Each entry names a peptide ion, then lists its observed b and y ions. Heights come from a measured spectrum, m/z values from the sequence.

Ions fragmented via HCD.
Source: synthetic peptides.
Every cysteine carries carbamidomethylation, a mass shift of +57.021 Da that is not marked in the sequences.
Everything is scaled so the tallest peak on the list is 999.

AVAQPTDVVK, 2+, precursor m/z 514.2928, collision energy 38
147.113[110] = y1
171.113[609] = b2
242.150[120] = b3
246.181[110] = y2
329.692[70] = y6++
345.250[110] = y3
370.208[10] = b4
460.277[90] = y4
561.324[90] = y5
658.377[999] = y6
786.436[20] = y7
857.473[190] = y8

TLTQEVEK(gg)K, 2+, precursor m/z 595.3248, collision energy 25
147.113[80] = y1
215.139[509] = b2
316.187[150] = b3
389.251[170] = y2
437.735[50] = y6++
444.245[40] = b4
488.259[999] = y7++
518.293[210] = y3
544.801[110] = y8++
573.288[90] = b5
617.362[290] = y4
672.356[40] = b6
746.404[390] = y5
801.399[20] = b7
874.463[250] = y6
975.511[719] = y7
1043.537[50] = b8

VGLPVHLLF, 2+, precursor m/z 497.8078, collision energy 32
157.097[470] = b2
166.086[559] = y1
270.181[220] = b3
279.170[100] = y2
302.184[120] = b6++
358.726[90] = b7++
363.221[290] = y6++
367.234[30] = b4
419.763[50] = y7++
448.274[240] = y8++
466.302[30] = b5
529.313[519] = y4
603.361[170] = b6
628.382[70] = y5
716.445[270] = b7
725.434[999] = y6
829.529[110] = b8
838.519[100] = y7
895.540[280] = y8

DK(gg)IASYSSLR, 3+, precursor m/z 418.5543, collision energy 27
175.119[100] = y1
188.121[10] = y3++
231.637[30] = y4++
271.650[10] = b4++
288.203[80] = y2
313.169[40] = y5++
315.166[10] = b5++
358.172[160] = b2
375.235[310] = y3
462.267[999] = y4
471.256[250] = b3
540.272[10] = b9++
542.293[110] = b4
625.330[280] = y5
629.325[170] = b5
712.362[390] = y6
783.400[120] = y7
792.389[40] = b6
896.484[10] = y8

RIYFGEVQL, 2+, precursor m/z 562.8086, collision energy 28
132.102[120] = y1
260.160[180] = y2
270.192[20] = b2
319.176[20] = b5++
359.229[30] = y3
383.698[60] = b6++
433.256[70] = b3
580.324[110] = b4
637.346[100] = b5
766.388[999] = b6
865.457[460] = b7
993.515[130] = b8

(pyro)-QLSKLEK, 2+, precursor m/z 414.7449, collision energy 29
147.113[999] = y1
225.123[120] = b2
259.171[50] = y4++
276.155[350] = y2
302.687[400] = y5++
312.155[100] = b3
359.229[90] = y6++
389.239[579] = y3
440.250[170] = b4
517.334[200] = y4
553.334[490] = b5
604.366[420] = y5
682.377[480] = b6

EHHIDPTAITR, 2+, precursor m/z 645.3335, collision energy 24
175.119[40] = y1
267.109[450] = b2
276.167[30] = y2
404.168[320] = b3
512.283[999] = y9++
517.252[150] = b4
561.336[20] = y5
580.812[280] = y10++
632.279[200] = b5
658.388[500] = y6
773.415[470] = y7
886.499[390] = y8
1023.558[509] = y9

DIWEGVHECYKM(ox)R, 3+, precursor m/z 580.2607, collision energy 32
175.119[60] = y1
229.118[140] = b2
322.154[30] = y2
415.198[40] = b3
450.249[30] = y3
451.697[20] = y6++
520.226[290] = y7++
544.240[10] = b4
569.760[50] = y8++
598.271[589] = y9++
613.313[40] = y4
662.792[460] = y10++
755.832[999] = y11++
773.343[90] = y5
902.386[120] = y6
1039.445[100] = y7
1195.535[30] = y9

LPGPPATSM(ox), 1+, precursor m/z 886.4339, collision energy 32
166.053[80] = y1
211.144[90] = b2
253.085[60] = y2
268.166[70] = b3
354.133[110] = y3
365.218[210] = b4
462.271[50] = b5
522.223[280] = y5
533.308[250] = b6
619.276[999] = y6
634.356[180] = b7
676.297[509] = y7
721.388[40] = b8
773.350[589] = y8

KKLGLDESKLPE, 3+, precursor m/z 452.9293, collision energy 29
129.102[200] = b2++
148.060[170] = y1
245.113[999] = y2
257.197[60] = b2
270.697[30] = b5++
287.166[20] = y5++
328.211[70] = b6++
358.197[100] = y3
370.281[20] = b3
392.732[30] = b7++
409.201[10] = y7++
427.303[20] = b4
486.292[50] = y4
500.295[90] = b9++
540.387[60] = b5
556.837[190] = b10++
573.324[240] = y5
605.364[30] = b11++
614.843[100] = y11++
655.414[40] = b6
702.367[80] = y6
784.456[20] = b7
817.394[50] = y7
871.488[40] = b8
999.583[10] = b9

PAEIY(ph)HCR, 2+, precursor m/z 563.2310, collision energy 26
169.097[490] = b2
175.119[120] = y1
298.140[659] = b3
335.150[180] = y2
411.224[180] = b4
414.665[90] = y5++
472.209[260] = y3
479.186[679] = y6++
514.705[999] = y7++
654.253[120] = b5
715.238[719] = y4
791.312[110] = b6
828.322[659] = y5
951.343[60] = b7
957.365[370] = y6
1028.402[410] = y7